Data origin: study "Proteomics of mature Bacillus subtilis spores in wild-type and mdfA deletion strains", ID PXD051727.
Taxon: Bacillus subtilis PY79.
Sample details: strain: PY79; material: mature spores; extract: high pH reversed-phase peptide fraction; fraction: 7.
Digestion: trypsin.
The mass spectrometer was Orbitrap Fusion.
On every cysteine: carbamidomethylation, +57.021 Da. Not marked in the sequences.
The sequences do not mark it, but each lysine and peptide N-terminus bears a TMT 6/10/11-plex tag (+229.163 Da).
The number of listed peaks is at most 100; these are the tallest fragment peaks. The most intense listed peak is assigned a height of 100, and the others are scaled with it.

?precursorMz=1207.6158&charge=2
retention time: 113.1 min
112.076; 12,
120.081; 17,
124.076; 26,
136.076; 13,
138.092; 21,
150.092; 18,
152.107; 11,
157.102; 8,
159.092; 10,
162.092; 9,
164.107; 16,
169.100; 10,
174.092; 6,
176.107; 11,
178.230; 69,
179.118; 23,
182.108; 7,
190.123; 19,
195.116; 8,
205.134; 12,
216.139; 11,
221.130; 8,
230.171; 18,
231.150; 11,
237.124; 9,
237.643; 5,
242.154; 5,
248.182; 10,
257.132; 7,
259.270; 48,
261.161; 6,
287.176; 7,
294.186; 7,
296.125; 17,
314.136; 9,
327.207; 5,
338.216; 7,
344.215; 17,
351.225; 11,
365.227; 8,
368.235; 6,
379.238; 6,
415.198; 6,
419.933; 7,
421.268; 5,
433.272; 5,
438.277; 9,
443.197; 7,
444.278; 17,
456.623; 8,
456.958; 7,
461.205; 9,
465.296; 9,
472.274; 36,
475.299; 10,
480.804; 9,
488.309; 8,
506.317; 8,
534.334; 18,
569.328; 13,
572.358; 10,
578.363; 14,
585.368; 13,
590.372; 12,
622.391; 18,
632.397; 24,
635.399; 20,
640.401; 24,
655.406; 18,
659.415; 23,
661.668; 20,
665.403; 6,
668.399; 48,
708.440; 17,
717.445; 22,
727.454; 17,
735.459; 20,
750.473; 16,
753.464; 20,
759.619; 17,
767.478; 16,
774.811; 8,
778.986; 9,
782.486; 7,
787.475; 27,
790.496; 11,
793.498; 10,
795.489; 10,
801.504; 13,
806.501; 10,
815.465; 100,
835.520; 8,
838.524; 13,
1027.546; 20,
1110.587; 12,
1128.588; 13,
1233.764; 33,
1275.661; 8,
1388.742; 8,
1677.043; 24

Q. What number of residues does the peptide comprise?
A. It contains 19 residues.

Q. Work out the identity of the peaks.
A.
344.215 b1 +N
472.274 b2 +Q
569.328 b3 +P
668.399 b4 +V
815.465 b5 +F
1027.546 b7 +PD
1128.588 b8 +T
1275.661 b9 +F
1388.742 b10 +L
1110.587 b8-18
444.278 a2
640.401 a4
787.475 a5
296.125 int PDT-18
314.136 int PDT
461.205 int FPDT
120.081 F immonium
136.076 Y immonium
159.092 W immonium
230.171 tag ion

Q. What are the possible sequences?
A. NQPVFPDTFLTYNWLVSGS
Confidence: almost certain

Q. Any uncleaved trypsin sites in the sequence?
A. Count: 0.

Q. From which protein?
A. Bis(5'-nucleosyl)-tetraphosphatase, symmetrical (yqeK, P54456), residues 168 to 186.

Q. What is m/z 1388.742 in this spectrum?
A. The m/z 1388.742 peak is b10, meaning the first 10 residues (NQPVFPDTFL), charge 1+.